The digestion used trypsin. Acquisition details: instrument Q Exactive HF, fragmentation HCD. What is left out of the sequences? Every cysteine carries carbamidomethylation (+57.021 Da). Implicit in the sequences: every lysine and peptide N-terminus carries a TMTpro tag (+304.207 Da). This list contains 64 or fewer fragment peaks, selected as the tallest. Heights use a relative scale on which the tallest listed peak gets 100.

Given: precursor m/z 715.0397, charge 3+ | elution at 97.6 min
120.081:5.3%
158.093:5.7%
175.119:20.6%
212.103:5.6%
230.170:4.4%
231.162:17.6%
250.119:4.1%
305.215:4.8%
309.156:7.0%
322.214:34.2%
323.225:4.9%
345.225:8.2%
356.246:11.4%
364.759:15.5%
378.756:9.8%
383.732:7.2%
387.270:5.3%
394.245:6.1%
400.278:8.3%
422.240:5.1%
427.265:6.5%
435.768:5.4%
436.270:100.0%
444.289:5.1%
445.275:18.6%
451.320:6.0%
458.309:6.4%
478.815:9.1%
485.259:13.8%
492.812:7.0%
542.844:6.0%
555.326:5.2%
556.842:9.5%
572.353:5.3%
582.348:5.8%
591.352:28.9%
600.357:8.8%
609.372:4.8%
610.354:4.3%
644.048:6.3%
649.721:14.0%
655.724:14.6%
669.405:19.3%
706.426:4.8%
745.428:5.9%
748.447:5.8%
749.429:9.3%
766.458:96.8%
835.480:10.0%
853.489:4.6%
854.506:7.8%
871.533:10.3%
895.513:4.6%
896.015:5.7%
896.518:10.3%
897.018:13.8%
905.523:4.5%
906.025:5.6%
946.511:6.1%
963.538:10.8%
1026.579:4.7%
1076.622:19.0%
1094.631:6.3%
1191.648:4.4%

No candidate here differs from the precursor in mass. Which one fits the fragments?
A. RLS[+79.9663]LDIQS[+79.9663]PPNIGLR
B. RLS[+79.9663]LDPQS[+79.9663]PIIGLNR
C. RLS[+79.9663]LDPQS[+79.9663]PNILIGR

(A)

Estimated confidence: 99%
Assigned peaks: y1-NH3 (158.093), y1 (175.119), internal-PN (212.103), b1++ (231.162), cleaved tag (305.215), internal-PPN (309.156), b3-H3PO4++ (322.214), y3 (345.225), b4-H3PO4++ (378.756), y7++ (383.732), internal-PPNI (422.240), b5-H3PO4++ (436.270), y4 (458.309), b5++ (485.259), b6-H3PO4++ (492.812), y5-NH3 (555.326), b7-H3PO4++ (556.842), y5 (572.353), y6 (669.405), y7-NH3 (749.429), y7 (766.458), y8-H3PO4 (835.480), b5-H3PO4 (871.533), y9-H3PO4 (963.538), y10-H3PO4 (1076.622), y11-H3PO4 (1191.648)